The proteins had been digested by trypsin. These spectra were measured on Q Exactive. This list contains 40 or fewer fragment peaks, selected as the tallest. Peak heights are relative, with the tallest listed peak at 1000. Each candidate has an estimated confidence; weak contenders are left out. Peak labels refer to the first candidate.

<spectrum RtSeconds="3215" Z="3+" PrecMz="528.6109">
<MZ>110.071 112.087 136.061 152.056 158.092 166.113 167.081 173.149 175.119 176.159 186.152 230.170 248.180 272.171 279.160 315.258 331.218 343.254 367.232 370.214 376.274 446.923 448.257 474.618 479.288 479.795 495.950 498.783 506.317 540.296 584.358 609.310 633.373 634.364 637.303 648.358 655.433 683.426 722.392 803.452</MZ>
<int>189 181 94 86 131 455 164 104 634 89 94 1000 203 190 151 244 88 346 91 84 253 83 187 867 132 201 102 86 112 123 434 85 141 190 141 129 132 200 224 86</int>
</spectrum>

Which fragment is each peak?
immonium R-NH3 = 112.09, y1-NH3 = 158.09, y2^2+ = 166.11, y1 = 175.12, cleaved tag = 230.17, y4^2+ = 279.16, a1 = 315.26, y2 = 331.22, b1 = 343.25, y6-H3PO4^2+ = 370.21, y8-H3PO4^2+ = 448.26, parent-H3PO4^3+ = 495.95, y9-H3PO4^2+ = 498.78, b4-CH4SO = 584.36, b4 = 648.36, b5-CH4SO = 683.43

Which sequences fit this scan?
1. (tmt)-LM(ox)TGVIS(ph)PERR [99%]

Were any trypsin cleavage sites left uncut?
1; cleavage was missed after R10.

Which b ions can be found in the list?
b1 and b4.

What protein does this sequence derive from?
Maternal embryonic leucine zipper kinase (MELK, Q14680), residues 492 to 502.

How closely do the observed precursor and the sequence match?
The calculated m/z is 528.6108, so the error is +0.2 ppm.